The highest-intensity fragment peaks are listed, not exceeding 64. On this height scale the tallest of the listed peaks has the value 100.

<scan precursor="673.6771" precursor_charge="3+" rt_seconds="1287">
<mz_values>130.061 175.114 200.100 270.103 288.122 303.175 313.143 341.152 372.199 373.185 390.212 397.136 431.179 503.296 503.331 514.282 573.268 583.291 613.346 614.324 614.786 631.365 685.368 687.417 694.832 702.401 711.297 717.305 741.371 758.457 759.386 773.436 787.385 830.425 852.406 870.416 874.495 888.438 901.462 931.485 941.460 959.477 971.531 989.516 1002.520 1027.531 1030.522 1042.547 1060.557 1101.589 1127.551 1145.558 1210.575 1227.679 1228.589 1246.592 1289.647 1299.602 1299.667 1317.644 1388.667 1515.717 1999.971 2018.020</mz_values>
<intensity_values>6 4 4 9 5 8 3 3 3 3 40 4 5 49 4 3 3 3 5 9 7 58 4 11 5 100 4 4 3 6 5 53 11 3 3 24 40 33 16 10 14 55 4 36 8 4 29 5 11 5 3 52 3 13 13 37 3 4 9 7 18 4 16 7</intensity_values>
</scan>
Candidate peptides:
  EDLRSWTAADTAAQISKR	0.90
Calculated mass: 2018.0181 Da
Intensity explained: 70%
Protein match: HLA class I histocompatibility antigen, alpha chain G (HLA-G, P17693)
Order not fixed by the main ion series: E1-R4, S5-W6, I15-K17
What each peak is: 175.114 = y1; 288.122 = internal ADT; 503.331 = y4; 514.282 = b4; 573.268 = b10^2; 583.291 = b5-18; 614.786 = b11-18^2; 631.365 = y5; 694.832 = b13^2; 702.401 = y6; 759.386 = a6; 773.436 = y7; 787.385 = b6; 870.416 = b7-18; 874.495 = y8; 888.438 = b7; 941.460 = b8-18; 959.477 = b8; 971.531 = y9-18; 989.516 = y9; 1002.520 = a9; 1030.522 = b9; 1042.547 = y10-18; 1060.557 = y10; 1127.551 = b10-18; 1145.558 = b10; 1228.589 = b11-18; 1246.592 = b11; 1299.602 = b12-18; 1317.644 = b12; 1388.667 = b13

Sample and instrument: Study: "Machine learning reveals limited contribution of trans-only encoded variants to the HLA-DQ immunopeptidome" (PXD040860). organism=Homo sapiens. Experimental condition: run type: fraction series; strain: IHW09075; material: HLA-homozygous B lymphoblastoid cells; medium: RPMI with 15% fetal bovine serum and sodium pyruvate; extract: HLA-DQ-bound peptides (SPVL3 antibody affinity eluate); fraction: RP-HPLC fraction 20. Data were acquired on peptides that had not been treated with a protease. MS/MS acquired on TripleTOF 5600.